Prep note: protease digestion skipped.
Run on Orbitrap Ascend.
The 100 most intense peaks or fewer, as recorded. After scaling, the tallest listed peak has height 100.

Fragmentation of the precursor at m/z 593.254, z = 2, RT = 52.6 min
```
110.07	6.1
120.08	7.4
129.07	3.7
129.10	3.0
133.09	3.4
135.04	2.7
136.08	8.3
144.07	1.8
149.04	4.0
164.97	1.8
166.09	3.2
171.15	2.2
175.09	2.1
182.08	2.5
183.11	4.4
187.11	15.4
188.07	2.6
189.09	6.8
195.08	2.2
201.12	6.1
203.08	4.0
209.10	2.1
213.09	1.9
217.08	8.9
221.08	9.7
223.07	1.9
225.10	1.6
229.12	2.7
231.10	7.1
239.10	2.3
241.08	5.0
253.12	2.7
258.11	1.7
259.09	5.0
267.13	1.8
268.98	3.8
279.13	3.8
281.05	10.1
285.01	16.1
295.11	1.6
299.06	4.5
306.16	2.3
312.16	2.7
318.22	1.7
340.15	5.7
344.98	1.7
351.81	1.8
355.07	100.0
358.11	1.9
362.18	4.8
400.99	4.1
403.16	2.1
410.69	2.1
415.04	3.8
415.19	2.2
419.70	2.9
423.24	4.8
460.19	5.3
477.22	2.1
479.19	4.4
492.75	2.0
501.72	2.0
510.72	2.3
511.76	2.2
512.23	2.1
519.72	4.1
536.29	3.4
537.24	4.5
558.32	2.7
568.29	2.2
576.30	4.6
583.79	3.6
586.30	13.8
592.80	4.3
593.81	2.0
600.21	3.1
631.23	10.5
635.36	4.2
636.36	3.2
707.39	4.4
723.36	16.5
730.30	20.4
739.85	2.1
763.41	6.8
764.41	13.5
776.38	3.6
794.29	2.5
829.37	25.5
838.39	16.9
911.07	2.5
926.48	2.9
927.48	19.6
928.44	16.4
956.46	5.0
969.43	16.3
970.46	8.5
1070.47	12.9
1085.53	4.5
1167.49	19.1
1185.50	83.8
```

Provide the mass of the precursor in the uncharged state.
Evaluating 2 × (m/z − 1.00728) gives 1184.493 Da.

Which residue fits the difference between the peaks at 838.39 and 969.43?
It works out to 131.04, which fits methionine (M) (residue mass 131.04).

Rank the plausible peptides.
1. DTMDHYRTF: 99%

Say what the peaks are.
110.07 H immonium
120.08 F immonium
136.08 Y immonium
166.09 y1+
189.09 a2+
217.08 b2+
267.13 y2+
362.18 y5++
410.69 y6-H2O++
419.70 y6++
423.24 y3+
460.19 b7++
510.72 b8++
568.29 y4-H2O+
586.30 y4+
600.21 b5+
723.36 y5+
838.39 y6+
969.43 y7+
1070.47 y8+
1185.50 parent+

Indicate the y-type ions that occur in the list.
y1, y2, y3, y4, y5, y6, y7 and y8.